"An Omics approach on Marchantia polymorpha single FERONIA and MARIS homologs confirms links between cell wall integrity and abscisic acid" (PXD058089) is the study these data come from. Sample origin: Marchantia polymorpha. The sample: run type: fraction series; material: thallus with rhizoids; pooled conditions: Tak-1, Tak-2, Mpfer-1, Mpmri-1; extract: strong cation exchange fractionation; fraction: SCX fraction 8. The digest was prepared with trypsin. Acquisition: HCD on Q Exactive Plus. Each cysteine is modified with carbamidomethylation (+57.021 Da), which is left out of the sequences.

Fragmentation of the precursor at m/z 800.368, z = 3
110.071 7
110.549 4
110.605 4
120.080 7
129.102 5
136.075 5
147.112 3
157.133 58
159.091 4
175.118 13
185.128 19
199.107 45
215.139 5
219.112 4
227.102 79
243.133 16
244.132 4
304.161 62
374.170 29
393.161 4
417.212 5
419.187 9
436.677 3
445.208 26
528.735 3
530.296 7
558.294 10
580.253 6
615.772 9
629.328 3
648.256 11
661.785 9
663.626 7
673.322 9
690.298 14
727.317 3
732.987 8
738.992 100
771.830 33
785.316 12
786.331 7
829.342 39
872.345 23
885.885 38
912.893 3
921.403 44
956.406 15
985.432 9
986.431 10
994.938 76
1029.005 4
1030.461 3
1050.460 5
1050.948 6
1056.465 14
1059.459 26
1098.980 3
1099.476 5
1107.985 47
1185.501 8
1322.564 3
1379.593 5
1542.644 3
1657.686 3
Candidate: ALPEFAIDYGHEALSHNDDER
Match confidence: 0.99
Chemical formula: C104H151N29O37
Calculated mass: 2398.0826 Da
Matched intensity: 89%
Cleavages seen: 18 of 20
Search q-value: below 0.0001
Protein match: GH16 domain-containing protein (Mp_7g16080, A0AAF6C069)
Species: Marchantia polymorpha
Measured neutral mass: 2398.082 Da
Stretches of unproven order: A1-L2, N17-D18
Assigned peaks:
* 110.071 = imm H
* 120.080 = imm F
* 136.075 = imm Y
* 157.133 = a_2
* 175.118 = y_1
* 185.128 = b_2
* 199.107 = internal-PE-CO
* 219.112 = internal-FA
* 227.102 = internal-PE
* 304.161 = y_2
* 374.170 = internal-PEF
* 393.161 = y_6++
* 419.187 = y_3
* 436.677 = y_7++
* 445.208 = internal-PEFA
* 528.735 = y_9++
* 530.296 = a_5
* 558.294 = b_5
* 629.328 = b_6
* 648.256 = y_5
* 661.785 = y_11++
* 690.298 = y_12++
* 738.992 = y_19+++
* 771.830 = y_13++
* 785.316 = y_6
* 829.342 = y_14++
* 872.345 = y_7
* 885.885 = y_15++
* 912.893 = y_16-NH3++
* 921.403 = y_16++
* 985.432 = y_8
* 986.431 = y_17-NH3++
* 994.938 = y_17++
* 1050.460 = y_18-H2O++
* 1050.948 = y_18-NH3++
* 1056.465 = y_9
* 1059.459 = y_18++
* 1098.980 = y_19-H2O++
* 1099.476 = y_19-NH3++
* 1107.985 = y_19++
* 1185.501 = y_10
* 1322.564 = y_11
* 1379.593 = y_12
* 1542.644 = y_13
* 1657.686 = y_14